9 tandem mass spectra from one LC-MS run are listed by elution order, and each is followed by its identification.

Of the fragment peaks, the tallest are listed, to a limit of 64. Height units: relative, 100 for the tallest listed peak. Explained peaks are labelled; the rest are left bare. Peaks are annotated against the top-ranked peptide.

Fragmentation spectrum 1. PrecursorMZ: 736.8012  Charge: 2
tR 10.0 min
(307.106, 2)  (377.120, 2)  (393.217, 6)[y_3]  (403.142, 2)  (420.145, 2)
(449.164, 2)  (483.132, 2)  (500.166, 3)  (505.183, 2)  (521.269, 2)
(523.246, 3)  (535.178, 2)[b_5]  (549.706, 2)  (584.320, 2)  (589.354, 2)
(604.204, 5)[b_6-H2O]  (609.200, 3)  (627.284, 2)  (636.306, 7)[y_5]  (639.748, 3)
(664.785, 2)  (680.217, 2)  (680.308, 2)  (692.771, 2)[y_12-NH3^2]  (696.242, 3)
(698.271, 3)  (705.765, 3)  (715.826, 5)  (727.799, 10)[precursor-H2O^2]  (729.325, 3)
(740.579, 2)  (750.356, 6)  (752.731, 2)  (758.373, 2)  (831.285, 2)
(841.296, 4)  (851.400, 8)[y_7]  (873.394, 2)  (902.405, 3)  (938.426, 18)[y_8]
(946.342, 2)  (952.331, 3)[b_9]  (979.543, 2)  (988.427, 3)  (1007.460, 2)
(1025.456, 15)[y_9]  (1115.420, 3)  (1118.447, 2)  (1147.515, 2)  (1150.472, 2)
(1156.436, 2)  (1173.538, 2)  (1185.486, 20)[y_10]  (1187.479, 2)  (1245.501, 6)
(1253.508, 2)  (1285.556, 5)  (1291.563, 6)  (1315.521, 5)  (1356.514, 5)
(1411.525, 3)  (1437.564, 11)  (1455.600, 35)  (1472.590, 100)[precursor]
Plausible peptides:
* ASEC[+57.0215]SSTNDQFAR - 99%
Protein match: Zn(2)-C6 fungal-type domain-containing protein (PDIGIT_LOCUS5634, A0A9W4UE30); Protein positions: 43-55; Observed mass: 1471.588 Da

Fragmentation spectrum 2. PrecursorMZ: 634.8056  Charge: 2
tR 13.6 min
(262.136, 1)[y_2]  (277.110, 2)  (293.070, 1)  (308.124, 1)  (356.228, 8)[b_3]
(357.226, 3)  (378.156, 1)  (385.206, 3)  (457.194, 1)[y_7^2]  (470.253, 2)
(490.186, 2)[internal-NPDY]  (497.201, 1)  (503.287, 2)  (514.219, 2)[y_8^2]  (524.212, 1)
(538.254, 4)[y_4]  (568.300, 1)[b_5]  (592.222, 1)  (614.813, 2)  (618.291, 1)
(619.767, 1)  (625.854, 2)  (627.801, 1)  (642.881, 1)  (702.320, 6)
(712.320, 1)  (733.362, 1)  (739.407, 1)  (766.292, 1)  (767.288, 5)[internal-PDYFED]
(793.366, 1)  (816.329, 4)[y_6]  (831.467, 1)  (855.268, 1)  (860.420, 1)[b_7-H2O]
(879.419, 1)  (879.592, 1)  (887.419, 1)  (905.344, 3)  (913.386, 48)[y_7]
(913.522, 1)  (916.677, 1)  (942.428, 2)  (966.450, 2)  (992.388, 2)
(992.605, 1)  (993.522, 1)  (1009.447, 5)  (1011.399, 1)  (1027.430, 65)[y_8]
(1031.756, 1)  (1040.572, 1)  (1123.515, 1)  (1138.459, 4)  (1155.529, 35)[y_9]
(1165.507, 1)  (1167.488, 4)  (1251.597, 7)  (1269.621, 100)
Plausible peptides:
* IKNPDYFEDK - 99%
Protein match: Calnexin (PDIGIT_LOCUS5204, A0A9W4U9Y6); Protein positions: 378-387; Observed mass: 1267.597 Da

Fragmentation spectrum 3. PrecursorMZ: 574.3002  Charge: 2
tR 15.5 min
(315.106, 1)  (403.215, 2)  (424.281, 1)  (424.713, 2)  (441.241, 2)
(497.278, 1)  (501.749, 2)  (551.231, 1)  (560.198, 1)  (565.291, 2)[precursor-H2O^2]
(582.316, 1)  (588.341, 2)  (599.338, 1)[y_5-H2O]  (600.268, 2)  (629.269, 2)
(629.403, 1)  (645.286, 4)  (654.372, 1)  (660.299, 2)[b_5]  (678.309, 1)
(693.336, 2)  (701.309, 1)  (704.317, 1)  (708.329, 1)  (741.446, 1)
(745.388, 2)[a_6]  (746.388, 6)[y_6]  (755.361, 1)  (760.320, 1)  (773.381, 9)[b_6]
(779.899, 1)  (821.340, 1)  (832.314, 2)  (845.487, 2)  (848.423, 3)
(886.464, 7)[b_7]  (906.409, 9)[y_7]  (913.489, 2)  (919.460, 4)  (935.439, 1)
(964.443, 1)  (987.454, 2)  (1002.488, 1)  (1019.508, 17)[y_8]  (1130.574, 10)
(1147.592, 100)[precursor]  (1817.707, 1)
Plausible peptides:
* KLC[+57.0215]EELLDK - 99%
Protein match: K Homology domain-containing protein (PDIGIT_LOCUS11801, A0A9W4UNR5); Protein positions: 310-318; Observed mass: 1146.586 Da

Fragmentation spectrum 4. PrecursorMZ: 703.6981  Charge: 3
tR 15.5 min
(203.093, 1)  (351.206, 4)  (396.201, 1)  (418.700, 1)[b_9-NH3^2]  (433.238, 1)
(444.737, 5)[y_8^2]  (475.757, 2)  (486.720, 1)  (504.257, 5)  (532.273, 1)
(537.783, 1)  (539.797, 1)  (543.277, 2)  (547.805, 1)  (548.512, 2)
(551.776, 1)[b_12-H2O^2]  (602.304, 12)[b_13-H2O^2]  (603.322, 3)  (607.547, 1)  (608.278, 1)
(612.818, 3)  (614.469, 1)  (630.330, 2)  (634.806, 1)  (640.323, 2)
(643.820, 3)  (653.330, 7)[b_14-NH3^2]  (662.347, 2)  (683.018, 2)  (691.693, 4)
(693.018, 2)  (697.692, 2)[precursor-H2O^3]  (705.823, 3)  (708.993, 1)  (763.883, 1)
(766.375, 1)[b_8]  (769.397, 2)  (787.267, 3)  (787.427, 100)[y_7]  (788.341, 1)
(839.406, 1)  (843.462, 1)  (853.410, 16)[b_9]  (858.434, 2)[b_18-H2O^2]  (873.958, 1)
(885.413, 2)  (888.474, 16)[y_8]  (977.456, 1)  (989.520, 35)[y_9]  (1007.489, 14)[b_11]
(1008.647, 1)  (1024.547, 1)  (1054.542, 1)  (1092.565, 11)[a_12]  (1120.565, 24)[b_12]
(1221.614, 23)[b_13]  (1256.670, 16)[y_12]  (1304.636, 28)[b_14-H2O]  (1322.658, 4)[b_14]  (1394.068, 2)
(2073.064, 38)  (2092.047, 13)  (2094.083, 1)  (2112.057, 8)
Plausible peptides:
* AAQGHTVTSPGITTPSVQTQK - 90%
Protein match: Actin binding protein (PDIGIT_LOCUS5228, A0A9W4XHU7); Protein positions: 423-443; Observed mass: 2108.072 Da

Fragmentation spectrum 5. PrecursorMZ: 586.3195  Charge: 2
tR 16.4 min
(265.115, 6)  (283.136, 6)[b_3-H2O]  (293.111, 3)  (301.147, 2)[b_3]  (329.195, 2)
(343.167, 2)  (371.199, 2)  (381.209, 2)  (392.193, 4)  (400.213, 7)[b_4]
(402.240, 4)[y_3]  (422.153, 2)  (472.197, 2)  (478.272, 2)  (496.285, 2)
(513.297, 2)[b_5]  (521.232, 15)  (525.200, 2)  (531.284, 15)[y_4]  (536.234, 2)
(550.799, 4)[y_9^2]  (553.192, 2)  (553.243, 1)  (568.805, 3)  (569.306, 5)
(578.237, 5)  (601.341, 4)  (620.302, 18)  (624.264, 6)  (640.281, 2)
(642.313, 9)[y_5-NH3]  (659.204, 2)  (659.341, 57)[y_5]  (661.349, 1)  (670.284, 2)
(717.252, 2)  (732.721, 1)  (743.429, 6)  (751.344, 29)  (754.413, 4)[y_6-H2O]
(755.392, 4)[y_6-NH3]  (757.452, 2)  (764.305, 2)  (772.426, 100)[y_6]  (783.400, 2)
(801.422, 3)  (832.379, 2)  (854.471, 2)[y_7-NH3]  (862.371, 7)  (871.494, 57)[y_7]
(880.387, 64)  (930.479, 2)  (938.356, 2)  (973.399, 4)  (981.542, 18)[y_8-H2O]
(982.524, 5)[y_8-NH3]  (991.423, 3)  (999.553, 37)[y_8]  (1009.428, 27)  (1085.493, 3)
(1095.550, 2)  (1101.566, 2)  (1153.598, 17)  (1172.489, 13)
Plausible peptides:
* ATQVLQENLR - 99%
Protein match: D-isomer specific 2-hydroxyacid dehydrogenase NAD-binding domain-containing protein (PDIGIT_LOCUS1772, A0A9W4U5I2); Protein positions: 343-352; Observed mass: 1170.624 Da

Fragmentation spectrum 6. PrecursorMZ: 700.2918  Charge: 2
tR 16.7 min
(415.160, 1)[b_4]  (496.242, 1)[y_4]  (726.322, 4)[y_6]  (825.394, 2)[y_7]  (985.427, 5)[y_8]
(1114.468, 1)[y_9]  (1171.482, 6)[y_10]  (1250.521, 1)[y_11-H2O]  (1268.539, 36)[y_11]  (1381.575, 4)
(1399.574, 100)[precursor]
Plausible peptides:
* MPGEC[+57.0215]VTEGYEK - 99%
Protein match: adenine phosphoribosyltransferase (PDIGIT_LOCUS7885, A0A9W4UEN8); Protein positions: 191-202; Observed mass: 1398.569 Da

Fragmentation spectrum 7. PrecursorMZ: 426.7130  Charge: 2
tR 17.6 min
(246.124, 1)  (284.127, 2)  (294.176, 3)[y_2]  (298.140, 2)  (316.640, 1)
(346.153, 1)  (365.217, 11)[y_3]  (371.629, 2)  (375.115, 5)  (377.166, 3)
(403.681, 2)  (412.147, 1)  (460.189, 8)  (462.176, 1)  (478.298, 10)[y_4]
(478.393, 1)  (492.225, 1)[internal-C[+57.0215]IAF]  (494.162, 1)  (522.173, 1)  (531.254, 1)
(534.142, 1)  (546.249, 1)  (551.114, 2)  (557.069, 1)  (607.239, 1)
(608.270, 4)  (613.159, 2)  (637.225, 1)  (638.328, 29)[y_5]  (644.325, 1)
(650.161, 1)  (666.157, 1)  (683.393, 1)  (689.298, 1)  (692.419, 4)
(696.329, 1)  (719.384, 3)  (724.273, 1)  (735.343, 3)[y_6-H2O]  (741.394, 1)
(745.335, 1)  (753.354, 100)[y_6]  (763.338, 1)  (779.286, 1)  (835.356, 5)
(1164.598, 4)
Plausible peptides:
* VDC[+57.0215]IAFK - 99%
Protein match: Thioredoxin domain-containing protein (PDIGIT_LOCUS10218, A0A9W4UJH7); Protein positions: 123-129; Observed mass: 851.411 Da

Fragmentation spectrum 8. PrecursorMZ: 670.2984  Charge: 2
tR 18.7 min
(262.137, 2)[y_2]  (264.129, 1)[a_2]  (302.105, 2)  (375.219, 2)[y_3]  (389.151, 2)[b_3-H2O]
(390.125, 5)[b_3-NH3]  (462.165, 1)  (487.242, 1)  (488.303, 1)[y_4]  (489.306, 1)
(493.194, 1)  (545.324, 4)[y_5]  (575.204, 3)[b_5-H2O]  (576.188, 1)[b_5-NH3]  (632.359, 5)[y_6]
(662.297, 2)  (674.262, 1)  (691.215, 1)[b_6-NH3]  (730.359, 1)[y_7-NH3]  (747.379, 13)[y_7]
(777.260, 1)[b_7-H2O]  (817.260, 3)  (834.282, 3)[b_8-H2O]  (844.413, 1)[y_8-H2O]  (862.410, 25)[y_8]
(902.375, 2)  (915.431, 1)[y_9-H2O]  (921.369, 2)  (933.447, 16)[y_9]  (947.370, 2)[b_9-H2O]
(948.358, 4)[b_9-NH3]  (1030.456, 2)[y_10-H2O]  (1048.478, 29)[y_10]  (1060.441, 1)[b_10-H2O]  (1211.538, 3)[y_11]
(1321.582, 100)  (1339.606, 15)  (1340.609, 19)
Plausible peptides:
* QYDADDSGLIDK - 99%
Protein match: Phosphatidylserine decarboxylase proenzyme 2 (PSD2, A0A9W4XWJ3); Protein positions: 523-534; Observed mass: 1338.582 Da

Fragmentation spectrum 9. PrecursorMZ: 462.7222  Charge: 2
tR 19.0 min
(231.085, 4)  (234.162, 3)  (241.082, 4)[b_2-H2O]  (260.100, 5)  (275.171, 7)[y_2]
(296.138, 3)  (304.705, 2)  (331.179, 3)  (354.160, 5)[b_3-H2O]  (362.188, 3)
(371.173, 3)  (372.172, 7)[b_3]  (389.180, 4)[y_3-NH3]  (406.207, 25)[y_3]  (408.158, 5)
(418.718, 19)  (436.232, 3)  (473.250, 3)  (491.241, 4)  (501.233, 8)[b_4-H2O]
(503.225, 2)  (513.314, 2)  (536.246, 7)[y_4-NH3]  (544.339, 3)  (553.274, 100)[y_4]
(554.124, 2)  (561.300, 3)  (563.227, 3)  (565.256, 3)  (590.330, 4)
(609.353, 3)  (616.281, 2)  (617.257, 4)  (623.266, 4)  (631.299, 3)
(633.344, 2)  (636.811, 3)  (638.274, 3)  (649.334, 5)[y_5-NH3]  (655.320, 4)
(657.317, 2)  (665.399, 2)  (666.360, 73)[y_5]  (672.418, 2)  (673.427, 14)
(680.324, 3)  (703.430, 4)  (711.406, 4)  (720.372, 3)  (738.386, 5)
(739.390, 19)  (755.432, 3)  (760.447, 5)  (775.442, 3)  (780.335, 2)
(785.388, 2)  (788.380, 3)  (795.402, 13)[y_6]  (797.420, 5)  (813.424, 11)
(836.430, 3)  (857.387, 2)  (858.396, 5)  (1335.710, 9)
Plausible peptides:
* EELFMQK - 99%
Protein match: Serine/threonine-protein phosphatase 2A 56 kDa regulatory subunit (PDIGIT_LOCUS3075, A0A9W4U9C2); Protein positions: 208-214; Observed mass: 923.430 Da

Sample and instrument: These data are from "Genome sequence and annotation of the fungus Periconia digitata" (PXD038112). The sample material stems from Periconia digitata. Conditions of this sample: strain: Y3 (CNCM I-4278); material: mycelium. Digestion: trypsin. Recorded on timsTOF Pro.